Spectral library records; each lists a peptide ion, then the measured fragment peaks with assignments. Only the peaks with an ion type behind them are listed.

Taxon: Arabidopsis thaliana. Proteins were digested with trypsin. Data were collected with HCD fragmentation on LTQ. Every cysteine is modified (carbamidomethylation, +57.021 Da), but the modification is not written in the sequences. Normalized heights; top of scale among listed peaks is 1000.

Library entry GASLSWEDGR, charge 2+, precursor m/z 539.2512
101.071 : 491 <a2>
129.066 : 517 <b2>
158.092 : 220 <y1-17>
159.091 : 328 <immonium W>
175.119 : 896 <y1>
198.086 : 248 <b3-18>
216.098 : 392 <b3>
232.140 : 376 <y2>
311.171 : 184 <b4-18>
476.210 : 305 <y4>
662.291 : 340 <y5>
749.320 : 1000 <y6>
949.445 : 179 <y8>
Assignment confidence: 0.99

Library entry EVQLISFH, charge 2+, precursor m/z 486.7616
101.071 : 446 <immonium Q>
102.055 : 226 <a1>
110.071 : 393 <immonium H>
120.081 : 796 <immonium F>
156.076 : 1000 <y1>
201.123 : 800 <a2>
211.107 : 215 <b2-18>
229.117 : 170 <b2>
303.144 : 192 <y2>
339.165 : 542 <b3-18>
363.699 : 197 <y6-18^2>
390.176 : 476 <y3>
503.260 : 290 <y4>
616.345 : 169 <y5>
727.380 : 155 <y6-17>
Assignment confidence: 0.99